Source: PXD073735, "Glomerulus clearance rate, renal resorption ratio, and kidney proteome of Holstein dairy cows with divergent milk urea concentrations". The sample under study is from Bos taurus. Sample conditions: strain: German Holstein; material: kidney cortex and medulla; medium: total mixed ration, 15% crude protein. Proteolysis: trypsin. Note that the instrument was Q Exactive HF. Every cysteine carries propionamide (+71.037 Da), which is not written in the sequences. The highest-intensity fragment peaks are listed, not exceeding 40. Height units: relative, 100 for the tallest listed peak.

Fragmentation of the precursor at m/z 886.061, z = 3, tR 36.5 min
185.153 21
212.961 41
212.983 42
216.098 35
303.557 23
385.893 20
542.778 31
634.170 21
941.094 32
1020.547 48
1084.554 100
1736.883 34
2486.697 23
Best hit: TNSAENNTANSSM[+15.9949]AYPSIVAM[+15.9949]ASHR
Estimated probability: 60%
Next best: another sequence or form (40%)
Neutral mass: 2655.161 Da
Assigned peaks: 216.098 b2; 542.778 y10²⁺; 1084.554 y10